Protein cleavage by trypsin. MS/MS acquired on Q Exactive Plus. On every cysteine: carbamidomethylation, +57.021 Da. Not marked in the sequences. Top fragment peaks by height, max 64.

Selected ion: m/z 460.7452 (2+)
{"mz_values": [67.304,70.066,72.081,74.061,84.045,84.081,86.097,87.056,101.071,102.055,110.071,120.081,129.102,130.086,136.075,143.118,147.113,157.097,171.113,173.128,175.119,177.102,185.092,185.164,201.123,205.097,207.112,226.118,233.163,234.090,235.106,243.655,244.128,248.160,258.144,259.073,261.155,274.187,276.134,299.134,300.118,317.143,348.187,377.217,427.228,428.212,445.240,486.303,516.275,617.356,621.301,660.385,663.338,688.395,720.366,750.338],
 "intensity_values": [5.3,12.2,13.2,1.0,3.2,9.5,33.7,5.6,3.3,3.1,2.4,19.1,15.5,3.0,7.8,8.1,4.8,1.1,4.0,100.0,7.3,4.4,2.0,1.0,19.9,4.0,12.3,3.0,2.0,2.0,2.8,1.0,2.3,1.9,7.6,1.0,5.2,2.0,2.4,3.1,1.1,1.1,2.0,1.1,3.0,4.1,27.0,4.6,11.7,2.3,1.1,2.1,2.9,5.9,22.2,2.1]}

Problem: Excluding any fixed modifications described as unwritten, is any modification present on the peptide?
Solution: No, none to report.

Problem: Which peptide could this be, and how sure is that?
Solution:
1) SLGFAPSNK (confidence 0.99)

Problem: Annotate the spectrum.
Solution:
- a2, 173.128
- imm. L/I, 86.097
- y4, 445.240
- y7, 720.366
- b2, 201.123
- imm. F, 120.081
- y1-H2O, 129.102
- imm. P, 70.066
- y5, 516.275
- imm. K-NH3, 84.081
- int LG-CO, 143.118
- b3, 258.144
- imm. N, 87.056
- y2, 261.155
- y1, 147.113
- int GF-CO, 177.102
- y4-NH3, 428.212
- int GF, 205.097
- int LG, 171.113
- int PSN, 299.134
- y4-H2O, 427.228
- y1-NH3, 130.086
- y6, 663.338
- int GFA, 276.134
- y2-NH3, 244.128
- y3, 348.187
- int PS, 185.092
- int PS-CO, 157.097

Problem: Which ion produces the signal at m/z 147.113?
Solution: You are looking at y1 at m/z 147.113, which corresponds to the last residue (K), charge 1+.

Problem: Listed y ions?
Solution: y1, y2, y3, y4, y5, y6 and y7.

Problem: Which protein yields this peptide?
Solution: Putative myosin light chain 2 (TGGT1_297470, A0A125YSU4), residues 263 to 271.